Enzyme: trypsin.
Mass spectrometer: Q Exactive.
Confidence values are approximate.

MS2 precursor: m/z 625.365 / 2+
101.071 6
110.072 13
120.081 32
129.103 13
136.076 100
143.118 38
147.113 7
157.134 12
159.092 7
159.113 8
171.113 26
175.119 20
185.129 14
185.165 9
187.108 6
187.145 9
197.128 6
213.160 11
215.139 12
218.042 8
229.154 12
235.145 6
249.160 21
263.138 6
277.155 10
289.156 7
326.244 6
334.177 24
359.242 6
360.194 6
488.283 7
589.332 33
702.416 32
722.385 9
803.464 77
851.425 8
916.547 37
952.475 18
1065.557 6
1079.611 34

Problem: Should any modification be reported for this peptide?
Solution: No.

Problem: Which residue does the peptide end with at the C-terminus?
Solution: Arginine, i.e. R.

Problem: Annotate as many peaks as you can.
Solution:
y1	175.12
y3	359.24
y4	488.28
y5	589.33
y6	702.42
y7	803.46
y8	916.55
y9	1079.61
b2	171.11
b3	334.18
a2	143.12
LT-CO internal	187.15
LT-H2O internal	197.13
LT internal	215.14
VY-CO internal	235.15
YL-CO internal	249.16
VY internal	263.14
YL internal	277.16
immonium Y	136.08

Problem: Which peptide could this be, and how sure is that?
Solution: AVYLTITELAR
Chance of being right: 99%
Looks chimeric with: ALITEALEYAR, 2+, precursor 625.34. Ions: b2 185.13, y6 722.39, y7 851.43, y8 952.48, y9 1065.56